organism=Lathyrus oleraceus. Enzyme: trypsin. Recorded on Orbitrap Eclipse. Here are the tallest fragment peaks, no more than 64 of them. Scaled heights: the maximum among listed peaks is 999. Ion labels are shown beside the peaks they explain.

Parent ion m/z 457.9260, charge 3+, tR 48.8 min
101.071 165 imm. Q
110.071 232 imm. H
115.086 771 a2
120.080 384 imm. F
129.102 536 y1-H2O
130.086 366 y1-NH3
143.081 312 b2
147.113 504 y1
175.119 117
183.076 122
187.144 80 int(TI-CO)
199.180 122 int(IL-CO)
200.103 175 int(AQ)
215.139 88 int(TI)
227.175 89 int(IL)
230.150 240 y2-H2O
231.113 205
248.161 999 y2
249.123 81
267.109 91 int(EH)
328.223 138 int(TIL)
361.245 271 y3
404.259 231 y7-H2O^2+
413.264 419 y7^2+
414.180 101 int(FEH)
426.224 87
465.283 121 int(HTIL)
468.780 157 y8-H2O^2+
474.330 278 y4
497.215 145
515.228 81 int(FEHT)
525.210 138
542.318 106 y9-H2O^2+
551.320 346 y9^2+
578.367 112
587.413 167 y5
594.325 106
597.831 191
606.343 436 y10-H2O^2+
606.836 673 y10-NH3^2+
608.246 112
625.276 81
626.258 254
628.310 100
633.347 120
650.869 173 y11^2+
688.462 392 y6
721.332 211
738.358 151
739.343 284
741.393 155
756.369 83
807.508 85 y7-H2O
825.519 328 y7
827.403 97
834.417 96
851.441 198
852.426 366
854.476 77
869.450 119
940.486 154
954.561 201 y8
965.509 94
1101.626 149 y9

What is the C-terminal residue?
The residue is lysine (K).

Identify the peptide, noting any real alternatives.
AAQFEHTILITK, probability 99%

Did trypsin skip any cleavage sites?
None were missed.

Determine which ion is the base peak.
The peak at m/z 248.161 is assigned to y2, which represents the last 2 residues (TK), charge 1+.

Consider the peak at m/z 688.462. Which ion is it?
For m/z 688.462, the assignment is y6: the last 6 residues (TILITK), charge 1+.

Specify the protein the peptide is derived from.
Methionine aminopeptidase (KIW84_022871, A0A9D5B5R8, Pisum sativum), residues 335 to 346.